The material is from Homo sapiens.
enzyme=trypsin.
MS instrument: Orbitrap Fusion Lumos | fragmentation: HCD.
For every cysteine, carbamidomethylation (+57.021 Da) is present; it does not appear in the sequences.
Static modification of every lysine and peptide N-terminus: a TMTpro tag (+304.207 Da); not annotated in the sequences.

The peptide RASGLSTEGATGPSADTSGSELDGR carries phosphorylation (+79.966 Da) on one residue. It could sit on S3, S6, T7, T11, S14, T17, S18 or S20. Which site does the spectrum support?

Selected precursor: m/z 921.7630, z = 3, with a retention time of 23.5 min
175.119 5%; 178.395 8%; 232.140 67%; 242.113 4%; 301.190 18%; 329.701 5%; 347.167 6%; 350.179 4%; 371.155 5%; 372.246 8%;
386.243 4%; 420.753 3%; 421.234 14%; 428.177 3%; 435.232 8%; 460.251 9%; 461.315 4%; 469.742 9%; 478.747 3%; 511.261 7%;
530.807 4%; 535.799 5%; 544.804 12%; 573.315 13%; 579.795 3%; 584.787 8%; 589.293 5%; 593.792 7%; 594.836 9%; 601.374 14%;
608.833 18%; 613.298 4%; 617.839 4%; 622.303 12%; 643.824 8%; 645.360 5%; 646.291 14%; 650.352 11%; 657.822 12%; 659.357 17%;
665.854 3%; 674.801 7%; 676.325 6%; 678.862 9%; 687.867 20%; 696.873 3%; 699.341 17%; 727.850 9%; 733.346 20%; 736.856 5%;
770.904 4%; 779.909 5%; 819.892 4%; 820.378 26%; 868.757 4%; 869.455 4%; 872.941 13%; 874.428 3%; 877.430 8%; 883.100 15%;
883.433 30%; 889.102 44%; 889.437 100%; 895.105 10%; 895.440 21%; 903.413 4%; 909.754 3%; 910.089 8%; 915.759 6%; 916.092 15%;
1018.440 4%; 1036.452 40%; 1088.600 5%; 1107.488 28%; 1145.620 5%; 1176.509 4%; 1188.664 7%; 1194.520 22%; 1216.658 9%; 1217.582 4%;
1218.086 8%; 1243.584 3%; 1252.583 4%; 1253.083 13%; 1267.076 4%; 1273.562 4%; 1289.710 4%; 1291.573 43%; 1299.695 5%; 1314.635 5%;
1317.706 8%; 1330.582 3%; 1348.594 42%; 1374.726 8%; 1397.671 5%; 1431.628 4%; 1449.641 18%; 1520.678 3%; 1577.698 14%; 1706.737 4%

The modified residue is S3: RAS[+79.9663]GLSTEGATGPSADTSGSELDGR. The ions b3^2 at 350.179, b5^2 at 435.232 and b5 at 869.455 fit S3 and not S6. Ion(s) b3^2 at 350.179, b5^2 at 435.232 and b5 at 869.455: match for S3, no match for T7. Modification at S3 explains b9^2 at 622.303, y15 at 1449.641 and y17 at 1577.698; modification at T11 does not.

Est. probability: 99%
Annotated peaks: 175.119: y1, 232.140: y2, 242.113: int(GPS), 301.190: b3-98^2, 329.701: b4-98^2, 347.167: y3, 350.179: b3^2, 371.155: int(PSAD), 386.243: b5-98^2, 435.232: b5^2, 460.251: y4, 461.315: b1, 469.742: b6-18^2, 478.747: b6^2, 544.804: b8-98^2, 573.315: b9-98^2, 584.787: b8-18^2, 589.293: y5, 593.792: b8^2, 601.374: b3-98, 608.833: b10-98^2, 613.298: b9-18^2, 622.303: b9^2, 646.291: y13^2, 657.822: b10^2, 659.357: b11-98^2, 674.801: y14^2, 676.325: y6, 687.867: b12-98^2, 727.850: b12-18^2, 733.346: y7, 736.856: b12^2, 779.909: b14-98^2, 819.892: b14-18^2, 820.378: y8, 869.455: b5, 872.941: b16-98^2, 889.102: precursor-98^3, 889.437: precursor-98^3 M+1, 903.413: y9-18, 915.759: precursor-18^3, 916.092: precursor-17^3, 1018.440: y10-18, 1036.452: y10, 1088.600: b8-98, 1107.488: y11, 1145.620: b9-98, 1176.509: y12-18, 1194.520: y12, 1216.658: b10-98, 1217.582: b23-98^2, 1218.086: b23-98^2 M+1, 1273.562: y13-18, 1291.573: y13, 1314.635: b10, 1317.706: b11-98, 1330.582: y14-18, 1348.594: y14, 1374.726: b12-98, 1397.671: b11-18, 1431.628: y15-18, 1449.641: y15, 1520.678: y16, 1577.698: y17, 1706.737: y18